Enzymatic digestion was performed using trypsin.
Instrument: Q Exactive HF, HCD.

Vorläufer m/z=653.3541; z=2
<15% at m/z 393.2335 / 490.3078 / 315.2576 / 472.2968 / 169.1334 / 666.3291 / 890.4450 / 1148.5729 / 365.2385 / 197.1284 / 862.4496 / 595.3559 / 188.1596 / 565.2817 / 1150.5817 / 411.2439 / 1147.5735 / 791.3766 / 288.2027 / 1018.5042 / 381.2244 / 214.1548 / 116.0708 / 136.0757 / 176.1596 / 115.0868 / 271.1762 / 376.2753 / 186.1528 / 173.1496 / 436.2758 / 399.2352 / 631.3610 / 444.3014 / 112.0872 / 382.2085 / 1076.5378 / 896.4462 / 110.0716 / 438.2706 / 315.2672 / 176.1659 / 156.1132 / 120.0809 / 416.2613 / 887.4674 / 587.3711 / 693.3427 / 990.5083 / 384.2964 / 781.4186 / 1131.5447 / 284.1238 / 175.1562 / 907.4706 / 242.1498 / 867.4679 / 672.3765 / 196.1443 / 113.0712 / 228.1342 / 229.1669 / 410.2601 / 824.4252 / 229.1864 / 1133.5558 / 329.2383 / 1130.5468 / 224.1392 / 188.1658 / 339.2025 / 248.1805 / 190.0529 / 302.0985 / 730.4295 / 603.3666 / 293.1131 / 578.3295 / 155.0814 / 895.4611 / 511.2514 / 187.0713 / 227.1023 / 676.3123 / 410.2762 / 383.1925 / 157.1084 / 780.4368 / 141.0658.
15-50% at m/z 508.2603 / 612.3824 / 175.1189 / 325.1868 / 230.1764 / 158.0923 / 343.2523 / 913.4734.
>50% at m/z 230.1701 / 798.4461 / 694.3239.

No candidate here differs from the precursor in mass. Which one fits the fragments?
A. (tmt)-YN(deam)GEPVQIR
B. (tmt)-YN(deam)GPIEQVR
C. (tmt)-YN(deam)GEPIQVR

A fits best. Matching b and y ions: 13 for A, 6 for B and 9 for C.

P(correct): 99%
Identified fragments: 112.0872 is immonium R-NH3; 136.0757 is immonium Y; 157.1084 is y1-H2O; 158.0923 is y1-NH3; 169.1334 is int(PV-CO); 175.1189 is y1; 187.0713 is int(GE); 197.1284 is int(PV); 214.1548 is int(QI-CO); 227.1023 is int(EP); 228.1342 is int(VQ); 230.1701 is whole tag; 242.1498 is int(QI); 271.1762 is y2-NH3; 284.1238 is int(GEP); 288.2027 is y2; 302.0985 is int(N(deam)GE); 325.1868 is int(PVQ); 365.2385 is a1; 383.1925 is int(GEPV); 393.2335 is b1; 399.2352 is y3-NH3; 416.2613 is y3; 438.2706 is int(PVQI); 508.2603 is b2; 565.2817 is b3; 595.3559 is y5-NH3; 612.3824 is y5; 666.3291 is a4; 676.3123 is b4-H2O; 694.3239 is b4; 780.4368 is y7-H2O; 781.4186 is y7-NH3; 791.3766 is b5; 798.4461 is y7; 862.4496 is a6; 890.4450 is b6; 895.4611 is y8-H2O; 896.4462 is y8-NH3; 913.4734 is y8; 990.5083 is a7; 1018.5042 is b7